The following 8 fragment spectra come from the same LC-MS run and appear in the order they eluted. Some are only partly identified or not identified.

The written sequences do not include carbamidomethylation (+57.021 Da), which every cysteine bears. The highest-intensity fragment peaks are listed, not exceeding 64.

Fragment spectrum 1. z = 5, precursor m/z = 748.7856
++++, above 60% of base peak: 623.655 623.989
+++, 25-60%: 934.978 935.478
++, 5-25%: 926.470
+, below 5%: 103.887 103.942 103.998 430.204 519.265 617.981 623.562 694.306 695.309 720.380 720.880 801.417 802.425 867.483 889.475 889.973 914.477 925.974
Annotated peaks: -
Best candidate: unassigned

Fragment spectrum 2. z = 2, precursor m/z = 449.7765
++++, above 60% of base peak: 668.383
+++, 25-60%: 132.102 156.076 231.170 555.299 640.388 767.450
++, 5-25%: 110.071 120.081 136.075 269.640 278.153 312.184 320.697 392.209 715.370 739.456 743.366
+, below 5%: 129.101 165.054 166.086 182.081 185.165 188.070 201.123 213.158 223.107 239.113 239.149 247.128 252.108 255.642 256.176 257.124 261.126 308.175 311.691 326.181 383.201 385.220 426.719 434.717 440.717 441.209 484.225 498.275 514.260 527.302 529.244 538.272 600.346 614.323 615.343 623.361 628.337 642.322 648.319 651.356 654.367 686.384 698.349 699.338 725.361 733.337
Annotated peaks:
m/z 132.102: y1
m/z 231.170: y2
m/z 256.176: b2
m/z 498.275: b4
m/z 555.299: b5
m/z 278.153: b5^2
m/z 668.383: b6
m/z 767.450: b7
m/z 213.158: y2-H2O
m/z 239.149: b2-NH3
m/z 538.272: b5-NH3
m/z 269.640: b5-NH3^2
m/z 651.356: b6-NH3
m/z 326.181: b6-NH3^2
m/z 527.302: a5
m/z 640.388: a6
m/z 739.456: a7
Best candidate: VRQNGIVL, probability 90%
Monoisotopic mass: 897.5396 Da

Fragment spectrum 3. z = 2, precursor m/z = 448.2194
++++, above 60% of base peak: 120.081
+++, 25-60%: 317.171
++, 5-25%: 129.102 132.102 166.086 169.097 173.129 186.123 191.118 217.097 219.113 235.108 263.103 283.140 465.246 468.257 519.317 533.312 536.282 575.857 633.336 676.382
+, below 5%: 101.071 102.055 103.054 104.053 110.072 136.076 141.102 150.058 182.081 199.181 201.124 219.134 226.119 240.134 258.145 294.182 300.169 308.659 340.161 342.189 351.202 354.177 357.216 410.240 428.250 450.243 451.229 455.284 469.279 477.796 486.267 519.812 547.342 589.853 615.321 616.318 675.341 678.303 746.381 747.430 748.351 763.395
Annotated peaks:
m/z 166.086: y1
m/z 294.182: y2
m/z 351.202: y3
m/z 465.246: y4
m/z 536.282: y5
m/z 633.336: y6
m/z 317.171: y6^2
m/z 263.103: b2
m/z 308.659: y6-NH3^2
m/z 235.108: a2
m/z 141.102: internal PA-CO
m/z 169.097: internal PA
m/z 186.123: internal GK
m/z 283.140: internal PAN
m/z 300.169: internal NGK
m/z 340.161: internal PANG
m/z 468.257: internal PANGK
m/z 120.081: Imm-F
Best candidate: FDPANGKF, probability 99%
Monoisotopic mass: 894.4236 Da

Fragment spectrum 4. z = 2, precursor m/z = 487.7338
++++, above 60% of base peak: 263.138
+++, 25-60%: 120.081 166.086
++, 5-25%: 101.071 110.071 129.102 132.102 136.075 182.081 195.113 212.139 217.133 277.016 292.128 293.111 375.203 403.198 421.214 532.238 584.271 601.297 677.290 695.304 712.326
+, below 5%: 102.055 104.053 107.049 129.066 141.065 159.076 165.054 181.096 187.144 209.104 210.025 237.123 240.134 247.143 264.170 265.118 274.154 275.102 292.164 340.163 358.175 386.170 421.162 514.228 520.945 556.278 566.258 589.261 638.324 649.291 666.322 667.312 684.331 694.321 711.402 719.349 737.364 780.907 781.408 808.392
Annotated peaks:
m/z 166.086: y1
m/z 263.138: y2
m/z 292.164: b2
m/z 421.214: b3
m/z 584.271: b4
m/z 712.326: b5
m/z 274.154: b2-H2O
m/z 403.198: b3-H2O
m/z 566.258: b4-H2O
m/z 694.321: b5-H2O
m/z 695.304: b5-NH3
m/z 264.170: a2
m/z 556.278: a4
m/z 684.331: a5
m/z 265.118: internal YE-CO
m/z 275.102: internal YE-H2O
m/z 292.128: internal YQ
m/z 293.111: internal YE
m/z 101.071: Imm-Q
m/z 102.055: Imm-E
m/z 120.081: Imm-F
m/z 136.075: Imm-Y
Best candidate: KYEYQPF, probability 90%
Monoisotopic mass: 973.4545 Da

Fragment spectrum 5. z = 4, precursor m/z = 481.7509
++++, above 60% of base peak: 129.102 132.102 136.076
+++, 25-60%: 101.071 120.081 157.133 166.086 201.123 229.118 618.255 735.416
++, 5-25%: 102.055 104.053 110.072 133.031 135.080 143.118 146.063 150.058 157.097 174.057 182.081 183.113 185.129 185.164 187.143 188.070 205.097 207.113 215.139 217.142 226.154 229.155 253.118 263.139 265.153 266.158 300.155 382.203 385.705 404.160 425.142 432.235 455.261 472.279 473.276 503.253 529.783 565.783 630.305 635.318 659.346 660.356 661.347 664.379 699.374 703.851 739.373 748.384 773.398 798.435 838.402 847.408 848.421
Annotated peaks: -
Best candidate: unassigned

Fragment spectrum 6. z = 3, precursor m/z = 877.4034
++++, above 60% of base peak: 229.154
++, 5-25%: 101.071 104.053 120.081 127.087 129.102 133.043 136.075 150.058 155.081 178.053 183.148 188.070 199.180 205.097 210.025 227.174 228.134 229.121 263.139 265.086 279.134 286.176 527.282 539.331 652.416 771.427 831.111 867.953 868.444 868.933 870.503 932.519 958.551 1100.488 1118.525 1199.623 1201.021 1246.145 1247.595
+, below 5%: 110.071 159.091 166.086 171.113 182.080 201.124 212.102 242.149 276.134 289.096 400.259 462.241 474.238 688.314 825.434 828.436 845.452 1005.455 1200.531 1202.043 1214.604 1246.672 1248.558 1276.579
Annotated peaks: -
Best candidate: no reliable match

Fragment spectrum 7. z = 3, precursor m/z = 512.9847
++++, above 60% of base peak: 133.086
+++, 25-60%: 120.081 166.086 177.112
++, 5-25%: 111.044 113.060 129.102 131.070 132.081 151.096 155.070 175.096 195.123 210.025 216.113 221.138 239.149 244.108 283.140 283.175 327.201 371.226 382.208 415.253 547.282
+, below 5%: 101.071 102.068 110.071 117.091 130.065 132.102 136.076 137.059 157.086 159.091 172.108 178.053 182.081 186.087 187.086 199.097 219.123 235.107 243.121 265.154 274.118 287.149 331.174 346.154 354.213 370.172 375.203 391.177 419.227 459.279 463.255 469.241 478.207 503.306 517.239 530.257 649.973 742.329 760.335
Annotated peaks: -
Best candidate: unknown

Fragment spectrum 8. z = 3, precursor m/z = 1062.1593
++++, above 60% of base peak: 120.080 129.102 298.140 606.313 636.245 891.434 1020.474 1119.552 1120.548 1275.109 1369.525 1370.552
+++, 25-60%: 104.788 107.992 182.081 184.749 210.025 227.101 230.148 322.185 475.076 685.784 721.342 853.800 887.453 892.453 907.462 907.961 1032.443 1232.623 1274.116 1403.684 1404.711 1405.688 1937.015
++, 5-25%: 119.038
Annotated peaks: -
Best candidate: unidentified

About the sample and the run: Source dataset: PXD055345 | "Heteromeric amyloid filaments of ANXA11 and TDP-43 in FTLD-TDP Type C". This sample is of Homo sapiens origin. Sarkosyl-insoluble filaments, HFIP disassembly, urea, reduction/alkylation, chymotrypsin digestion, STAGE-tip fractionation (5-60% MeCN), nanoLC C18, Q Exactive Plus, DDA top15. Peptides were produced with chymotrypsin as the protease. Acquisition: HCD on Q Exactive Plus.